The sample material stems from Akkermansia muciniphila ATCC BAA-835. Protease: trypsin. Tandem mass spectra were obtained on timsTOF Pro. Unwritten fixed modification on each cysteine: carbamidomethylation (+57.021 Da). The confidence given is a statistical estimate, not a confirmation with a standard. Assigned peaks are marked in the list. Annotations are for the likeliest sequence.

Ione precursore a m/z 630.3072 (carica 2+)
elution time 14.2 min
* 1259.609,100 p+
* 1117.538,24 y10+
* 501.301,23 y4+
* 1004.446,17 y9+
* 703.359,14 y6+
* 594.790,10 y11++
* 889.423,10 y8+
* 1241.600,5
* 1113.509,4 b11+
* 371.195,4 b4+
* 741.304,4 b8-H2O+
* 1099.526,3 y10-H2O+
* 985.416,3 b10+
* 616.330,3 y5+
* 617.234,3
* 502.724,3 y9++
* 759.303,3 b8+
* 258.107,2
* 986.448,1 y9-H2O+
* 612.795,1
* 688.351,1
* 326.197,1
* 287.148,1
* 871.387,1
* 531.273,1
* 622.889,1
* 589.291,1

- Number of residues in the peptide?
  Peptide length = 12 residues.

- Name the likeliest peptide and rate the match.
  AALDGESDPEKK
Match confidence: 99%

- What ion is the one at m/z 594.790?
  Ion: y11++. m/z: 594.790. Corresponds to the last 11 residues (ALDGESDPEKK), charge 2+.

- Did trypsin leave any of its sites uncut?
  1: after K11.

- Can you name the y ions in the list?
  y4, y5, y6, y8, y9, y10 and y11.

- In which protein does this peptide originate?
  GMP synthase (glutamine-hydrolyzing) (Amuc_0738, B2UQ39), residues 279 to 290.